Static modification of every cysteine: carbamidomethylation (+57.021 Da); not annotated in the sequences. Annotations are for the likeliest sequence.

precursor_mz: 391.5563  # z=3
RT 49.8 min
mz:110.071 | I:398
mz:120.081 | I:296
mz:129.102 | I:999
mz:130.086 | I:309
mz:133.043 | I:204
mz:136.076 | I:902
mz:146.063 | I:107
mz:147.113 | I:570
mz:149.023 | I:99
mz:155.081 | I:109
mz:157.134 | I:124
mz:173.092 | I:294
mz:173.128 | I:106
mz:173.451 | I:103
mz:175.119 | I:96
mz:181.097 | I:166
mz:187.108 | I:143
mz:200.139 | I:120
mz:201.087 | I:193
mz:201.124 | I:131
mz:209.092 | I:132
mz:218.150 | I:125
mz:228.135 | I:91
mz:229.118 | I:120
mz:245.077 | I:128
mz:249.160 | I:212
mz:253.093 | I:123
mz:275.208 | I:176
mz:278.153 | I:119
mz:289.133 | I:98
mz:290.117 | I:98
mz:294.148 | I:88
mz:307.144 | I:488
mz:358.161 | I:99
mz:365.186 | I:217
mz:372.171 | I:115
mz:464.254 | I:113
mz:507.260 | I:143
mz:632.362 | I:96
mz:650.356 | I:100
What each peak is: y1 +K (147.113), y2 +K (275.208), y5 +DEI (632.362), y1-H2O (129.102), y1-NH3 (130.086), a2 (157.134)
Leading candidate: IAENLDEIKK (probable, 90%)
Modified residues: none; Cleavages seen: 3 of 9; Source protein: ABC transporter, substrate-binding protein, family 5 (HMPREF0397_0924, D5RCI9); Protein positions: 416-425; Measured neutral mass: 1171.647 Da; Order not fixed by the main ion series: I1-L5, D6-I8

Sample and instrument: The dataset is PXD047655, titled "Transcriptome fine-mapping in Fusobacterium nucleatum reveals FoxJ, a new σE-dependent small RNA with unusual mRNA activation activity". Derived from Fusobacterium nucleatum subsp. nucleatum ATCC 23726. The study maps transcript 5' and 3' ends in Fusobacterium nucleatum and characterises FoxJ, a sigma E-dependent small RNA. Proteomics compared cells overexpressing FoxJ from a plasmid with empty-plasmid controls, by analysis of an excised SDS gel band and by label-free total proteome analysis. Digested with trypsin. Tandem mass spectra were obtained on Orbitrap Fusion by means of HCD fragmentation.